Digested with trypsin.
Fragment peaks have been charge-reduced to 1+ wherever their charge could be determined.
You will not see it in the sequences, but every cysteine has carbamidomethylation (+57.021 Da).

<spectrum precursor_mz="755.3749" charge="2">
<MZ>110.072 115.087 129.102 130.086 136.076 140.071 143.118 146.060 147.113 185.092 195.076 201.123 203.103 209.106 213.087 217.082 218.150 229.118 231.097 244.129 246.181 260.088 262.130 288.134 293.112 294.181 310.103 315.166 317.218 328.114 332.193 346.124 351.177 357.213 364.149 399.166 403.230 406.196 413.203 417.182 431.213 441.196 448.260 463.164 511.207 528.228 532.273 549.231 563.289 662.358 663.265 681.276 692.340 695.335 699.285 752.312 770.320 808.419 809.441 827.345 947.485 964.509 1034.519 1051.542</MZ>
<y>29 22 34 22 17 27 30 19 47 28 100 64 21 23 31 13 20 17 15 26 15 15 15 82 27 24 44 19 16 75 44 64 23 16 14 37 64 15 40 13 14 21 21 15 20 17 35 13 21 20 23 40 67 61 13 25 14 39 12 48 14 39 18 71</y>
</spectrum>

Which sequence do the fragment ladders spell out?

Since the precursor at m/z 755.3749 has charge 2+, its neutral mass is 1508.735 Da.

y ladder, read from the C-terminal end, beginning with water plus a proton (19.018):
y1 147.113: +128.095 = K
y2 218.150: +71.037 = A
y3 332.193: +114.043 = N
y4 403.230: +71.037 = A
y5 532.273: +129.043 = E
y6 695.335: +163.062 = Y
y7 808.419: +113.084 = L/I
y 964.509: +156.090 = a gap that fits R, or G + V (order open)
y 1051.542: +87.033 = S
From the final y ion to the whole peptide (MH+): 458.20 = a gap that this step does not resolve

b ladder as read from the N-terminus, with a proton (1.007) as the base:
b2 231.097: +230.090 = a gap that fits E + T, or M + V (order open)
b3 346.124: +115.027 = D

Joining the ladders at b 346.124 and y 1051.542: 113.08 = L/I

Result: [gap 230.090]DLS[gap 156.090]LYEANAK, incomplete where a mass is shown. Leu and Ile weigh the same, so both are written L.

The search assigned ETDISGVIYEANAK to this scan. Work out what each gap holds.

ET weighs 230.090, for the gap of 230.090.
GV weighs 156.090, for the gap of 156.090.
Its calculated mass is 1508.736 Da, and the precursor gives 1508.735.

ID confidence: 0.99
Annotated peaks: 147.113 = y1; 218.150 = y2; 332.193 = y3; 403.230 = y4; 532.273 = y5; 695.335 = y6; 808.419 = y7; 964.509 = y9; 1051.542 = y10; 231.097 = b2; 346.124 = b3; 129.102 = y1-H2O; 130.086 = y1-NH3; 201.123 = y2-NH3; 315.166 = y3-NH3; 947.485 = y9-NH3; 1034.519 = y10-NH3; 213.087 = b2-H2O; 328.114 = b3-H2O; 441.196 = b4-H2O; 528.228 = b5-H2O; 203.103 = a2; 217.082 = internal-TD; 229.118 = internal-DI; 244.129 = internal-SGV; 293.112 = internal-YE; 357.213 = internal-ISGV; 364.149 = internal-YEA; 406.196 = internal-IYE; 136.076 = immonium Y